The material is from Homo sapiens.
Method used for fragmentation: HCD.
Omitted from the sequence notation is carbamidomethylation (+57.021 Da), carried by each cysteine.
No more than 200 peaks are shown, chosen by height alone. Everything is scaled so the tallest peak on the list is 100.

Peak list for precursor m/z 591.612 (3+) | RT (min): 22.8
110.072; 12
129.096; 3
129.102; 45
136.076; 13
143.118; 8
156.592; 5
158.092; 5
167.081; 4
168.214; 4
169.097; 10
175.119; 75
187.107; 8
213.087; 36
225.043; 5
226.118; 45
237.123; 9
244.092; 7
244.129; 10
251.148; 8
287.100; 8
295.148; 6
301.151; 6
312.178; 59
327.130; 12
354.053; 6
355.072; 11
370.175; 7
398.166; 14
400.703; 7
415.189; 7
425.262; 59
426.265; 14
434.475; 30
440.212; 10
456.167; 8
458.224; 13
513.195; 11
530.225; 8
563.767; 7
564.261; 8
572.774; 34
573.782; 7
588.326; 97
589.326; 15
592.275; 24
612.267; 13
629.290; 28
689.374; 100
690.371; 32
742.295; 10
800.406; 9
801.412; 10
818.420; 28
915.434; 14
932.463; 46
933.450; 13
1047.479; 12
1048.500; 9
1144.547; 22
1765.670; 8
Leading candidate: VDKDGNPDNETYLHR [99%]
Mods: none
Calculated monoisotopic mass: 1771.8125 Da
Intensity explained: 70%
Precursor neutral mass: 1771.814 Da
What each peak is: 110.072 imm. H, 136.076 imm. Y, 156.592 y2 2+, 158.092 y1-NH3, 175.119 y1, 187.107 a2, 213.087 int(PD), 244.092 int(NE), 244.129 int(DK), 251.148 int(LH), 287.100 int(DGN), 295.148 y2-NH3, 301.151 int(KDG), 312.178 y2, 327.130 int(NPD), 400.703 y6-H2O 2+, 425.262 y3, 426.265 y3 iso1, 440.212 b4-H2O, 458.224 b4, 563.767 y9-H2O 2+, 564.261 y9-NH3 2+, 572.774 y9 2+, 588.326 y4, 589.326 y4 iso1, 612.267 b6-NH3, 629.290 b6, 689.374 y5, 800.406 y6-H2O, 818.420 y6, 915.434 y7-NH3, 932.463 y7, 1047.479 y8, 1144.547 y9